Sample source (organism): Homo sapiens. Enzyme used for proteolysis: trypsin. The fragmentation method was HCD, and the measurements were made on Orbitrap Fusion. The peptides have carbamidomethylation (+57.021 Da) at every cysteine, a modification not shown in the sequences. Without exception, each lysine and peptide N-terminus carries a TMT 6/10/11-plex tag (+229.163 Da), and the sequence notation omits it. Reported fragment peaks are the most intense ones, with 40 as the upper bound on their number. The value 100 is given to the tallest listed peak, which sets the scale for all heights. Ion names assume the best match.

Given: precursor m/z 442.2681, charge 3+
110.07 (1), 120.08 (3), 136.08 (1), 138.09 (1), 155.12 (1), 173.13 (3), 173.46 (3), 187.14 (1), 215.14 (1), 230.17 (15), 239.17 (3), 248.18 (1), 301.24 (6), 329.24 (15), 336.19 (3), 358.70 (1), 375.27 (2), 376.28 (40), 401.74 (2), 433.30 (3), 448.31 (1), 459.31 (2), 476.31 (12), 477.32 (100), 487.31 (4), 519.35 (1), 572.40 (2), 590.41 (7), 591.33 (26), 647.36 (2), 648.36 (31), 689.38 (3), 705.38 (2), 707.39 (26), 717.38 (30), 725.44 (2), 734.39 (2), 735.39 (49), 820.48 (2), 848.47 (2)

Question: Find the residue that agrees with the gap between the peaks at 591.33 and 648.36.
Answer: It works out to 57.03, which fits glycine (G) (residue mass 57.02).

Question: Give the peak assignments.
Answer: {"y1": 376.28, "y2": 477.32, "y2(2+)": 239.17, "y3": 590.41, "b1": 329.24, "b2": 476.31, "b3": 591.33, "b4": 648.36, "b5": 735.39, "b6": 848.47, "y2-H2O": 459.31, "y3-H2O": 572.40, "b5-H2O": 717.38, "a1": 301.24, "a2": 448.31, "a5": 707.39, "a6": 820.48, "IT-CO internal": 187.14, "IT internal": 215.14, "immonium F": 120.08, "whole tag": 230.17}

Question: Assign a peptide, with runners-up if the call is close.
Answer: VFDGSITK (0.99)

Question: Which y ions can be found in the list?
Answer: y1, y2 and y3.